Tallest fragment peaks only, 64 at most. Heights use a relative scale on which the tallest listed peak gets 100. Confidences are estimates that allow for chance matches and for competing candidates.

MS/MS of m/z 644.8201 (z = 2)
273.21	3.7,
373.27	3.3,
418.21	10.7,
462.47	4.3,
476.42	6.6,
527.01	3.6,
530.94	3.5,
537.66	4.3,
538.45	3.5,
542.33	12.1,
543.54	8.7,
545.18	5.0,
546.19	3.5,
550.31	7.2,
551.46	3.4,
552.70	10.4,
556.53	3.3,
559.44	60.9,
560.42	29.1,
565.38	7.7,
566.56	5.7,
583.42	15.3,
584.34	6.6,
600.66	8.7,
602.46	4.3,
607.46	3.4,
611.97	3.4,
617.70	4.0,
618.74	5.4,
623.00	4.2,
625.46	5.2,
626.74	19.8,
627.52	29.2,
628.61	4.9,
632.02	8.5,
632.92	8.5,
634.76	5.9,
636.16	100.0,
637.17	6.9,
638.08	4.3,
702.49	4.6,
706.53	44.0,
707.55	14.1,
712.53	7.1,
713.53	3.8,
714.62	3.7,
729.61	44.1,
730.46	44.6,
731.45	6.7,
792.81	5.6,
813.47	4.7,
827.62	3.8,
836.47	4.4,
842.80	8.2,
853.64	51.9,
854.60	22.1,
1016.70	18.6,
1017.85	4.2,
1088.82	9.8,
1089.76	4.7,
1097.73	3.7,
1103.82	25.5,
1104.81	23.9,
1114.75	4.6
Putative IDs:
1. GQSYFFPSTVR (prob. 99%)
Mods: none; Bond coverage: 7 of 10; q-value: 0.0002; Precursor neutral mass: 1287.626 Da; Order taken from the database: G1-Q2, S8-V10
Peak annotations: 273.21 -> b3 | 418.21 -> b4-H2O or y7-H2O(2+) | 462.47 -> y4 | 552.70 -> y9(2+) | 559.44 -> y5 | 560.42 -> y5 13C | 565.38 -> b5-H2O | 583.42 -> b5 | 584.34 -> b5 13C | 636.16 -> prec-H2O(2+) | 702.49 -> a6 | 706.53 -> y6 | 707.55 -> y6 13C | 712.53 -> b6-H2O | 730.46 -> b6 | 731.45 -> b6 13C | 827.62 -> b7 | 853.64 -> y7 | 854.60 -> y7 13C | 1016.70 -> y8 | 1017.85 -> y8 13C | 1097.73 -> b10-NH3 | 1103.82 -> y9 | 1114.75 -> b10

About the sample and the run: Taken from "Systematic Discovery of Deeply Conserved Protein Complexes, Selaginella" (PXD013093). The sample derives from Selaginella moellendorffii. Experimental condition: run type: fraction series; material: green tissue; extract: native protein extract, size exclusion chromatography; fraction: SEC fraction 03. Proteins were proteolysed with trypsin. Instrument of acquisition: Orbitrap Fusion Lumos. The fragment scans are low resolution (about ±0.5 m/z).